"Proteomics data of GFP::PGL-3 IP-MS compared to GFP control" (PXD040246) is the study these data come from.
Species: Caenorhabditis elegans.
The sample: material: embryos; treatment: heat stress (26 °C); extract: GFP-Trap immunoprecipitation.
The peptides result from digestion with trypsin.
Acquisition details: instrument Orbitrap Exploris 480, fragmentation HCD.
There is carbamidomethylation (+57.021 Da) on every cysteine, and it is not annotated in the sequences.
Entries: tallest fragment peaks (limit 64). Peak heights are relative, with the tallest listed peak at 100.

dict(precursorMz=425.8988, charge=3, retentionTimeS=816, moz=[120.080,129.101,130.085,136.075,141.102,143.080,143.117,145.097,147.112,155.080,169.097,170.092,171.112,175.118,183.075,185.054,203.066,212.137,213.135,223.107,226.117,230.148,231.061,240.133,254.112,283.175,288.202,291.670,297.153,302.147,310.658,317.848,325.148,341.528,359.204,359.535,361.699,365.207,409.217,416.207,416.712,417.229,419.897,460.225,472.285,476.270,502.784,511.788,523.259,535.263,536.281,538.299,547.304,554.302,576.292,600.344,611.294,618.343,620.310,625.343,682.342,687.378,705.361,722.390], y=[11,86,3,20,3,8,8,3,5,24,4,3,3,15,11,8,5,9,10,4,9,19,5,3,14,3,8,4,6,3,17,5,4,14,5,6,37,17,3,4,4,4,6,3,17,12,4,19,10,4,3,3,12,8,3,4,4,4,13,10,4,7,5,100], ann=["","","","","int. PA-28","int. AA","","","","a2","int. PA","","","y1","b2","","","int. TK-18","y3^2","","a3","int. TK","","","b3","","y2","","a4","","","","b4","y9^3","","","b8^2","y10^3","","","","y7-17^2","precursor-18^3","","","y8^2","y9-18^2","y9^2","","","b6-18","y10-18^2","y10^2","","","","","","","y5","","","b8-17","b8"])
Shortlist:
#1 [-17.0265]-QAAATKPAEHIR (confidence 99%)
PTMs: cyclisation to pyroglutamate on the N-terminus | Calculated monoisotopic mass: 1274.6731 Da | Mass error: +1.1 ppm | Matched intensity: 56% | From protein: Elongation factor-like 1 (CELE_K10C3.5, O17944) | Species: Caenorhabditis elegans | Measured neutral mass: 1274.675 Da